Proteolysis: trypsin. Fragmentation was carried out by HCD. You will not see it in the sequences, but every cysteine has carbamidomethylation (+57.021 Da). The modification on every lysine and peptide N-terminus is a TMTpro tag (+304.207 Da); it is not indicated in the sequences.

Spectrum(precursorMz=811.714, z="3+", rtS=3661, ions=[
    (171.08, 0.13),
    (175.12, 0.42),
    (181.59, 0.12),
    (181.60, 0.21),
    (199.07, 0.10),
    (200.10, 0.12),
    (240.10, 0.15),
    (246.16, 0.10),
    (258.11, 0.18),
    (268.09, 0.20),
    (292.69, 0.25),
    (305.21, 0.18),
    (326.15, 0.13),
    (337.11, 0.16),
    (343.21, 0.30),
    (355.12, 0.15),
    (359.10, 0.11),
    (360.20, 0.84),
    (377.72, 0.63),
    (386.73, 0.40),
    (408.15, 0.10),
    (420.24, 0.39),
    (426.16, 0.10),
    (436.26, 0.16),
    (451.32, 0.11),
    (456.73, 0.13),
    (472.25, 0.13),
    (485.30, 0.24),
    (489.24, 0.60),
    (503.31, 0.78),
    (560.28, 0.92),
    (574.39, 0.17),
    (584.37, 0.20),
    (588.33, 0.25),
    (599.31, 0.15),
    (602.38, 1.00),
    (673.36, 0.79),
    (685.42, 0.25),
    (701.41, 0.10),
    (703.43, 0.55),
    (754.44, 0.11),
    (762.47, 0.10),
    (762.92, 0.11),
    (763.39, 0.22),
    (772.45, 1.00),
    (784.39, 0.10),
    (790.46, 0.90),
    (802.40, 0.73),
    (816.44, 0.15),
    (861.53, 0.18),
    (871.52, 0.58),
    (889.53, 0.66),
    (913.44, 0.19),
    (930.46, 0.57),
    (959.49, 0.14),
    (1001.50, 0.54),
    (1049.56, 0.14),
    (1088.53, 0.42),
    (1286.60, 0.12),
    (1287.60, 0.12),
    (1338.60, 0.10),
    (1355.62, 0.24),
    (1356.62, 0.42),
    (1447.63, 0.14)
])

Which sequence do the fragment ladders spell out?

The neutral mass is 2432.120 Da for the 3+ precursor at m/z 811.714.

We read the y series from the C-terminus, starting from water plus a proton (19.018):
y1 175.12: +156.10 = R
y3 360.20: +185.08 = a gap, perhaps A + N, or G + Q
y4 489.24: +129.04 = E
y5 560.28: +71.04 = A
y6 673.36: +113.08 = L/I
y7 802.40: +129.04 = E
y8 930.46: +128.06 = Q
y9 1001.50: +71.04 = A
y10 1088.53: +87.03 = S
From the final y ion to the whole peptide (MH+): 1344.60 = a stretch of undetermined residues

From the N-terminus, the b series, with one proton (1.007) as its origin:
b2 503.31: +502.30 = a gap, perhaps P + T, after taking off the terminal +304.21
b3 602.38: +99.07 = V
b4 703.43: +101.05 = T
b5 790.46: +87.03 = S
b6 889.53: +99.07 = V
b7 1049.56: +160.03 = C(+57.02)

Joining the ladders at b 1049.56 and y 1088.53: 296.04 = a stretch of undetermined residues

Putting the steps together: [502.30]VTSVC[296.04]SAQELAE[185.08]R. This is not a full sequence. Mass does not tell L from I, so L stands for either.

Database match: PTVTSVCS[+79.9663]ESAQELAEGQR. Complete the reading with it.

502.30: [+304.2071]-PT, 502.308 by calculation
296.04: S[+79.9663]E, 296.041 by calculation
185.08: GQ, 185.080 by calculation
Calculated mass 2432.122 Da; observed 2432.120 Da.

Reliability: 95%
Annotation: 175.12 (y1), 200.10 (internal AQ), 240.10 (internal QE-18), 258.11 (internal QE), 305.21 (whole tag), 360.20 (y3), 456.73 (y8-18^2+), 485.30 (b2-18), 489.24 (y4), 503.31 (b2), 560.28 (y5), 574.39 (a3), 584.37 (b3-18), 602.38 (b3), 673.36 (y6), 685.42 (b4-18), 703.43 (b4), 762.47 (a5), 772.45 (b5-18), 784.39 (y7-18), 790.46 (b5), 802.40 (y7), 861.53 (a6), 871.52 (b6-18), 889.53 (b6), 913.44 (y8-17), 930.46 (y8), 1001.50 (y9), 1049.56 (b7), 1088.53 (y10), 1286.60 (y12-98), 1287.60 (y12-98 M+1)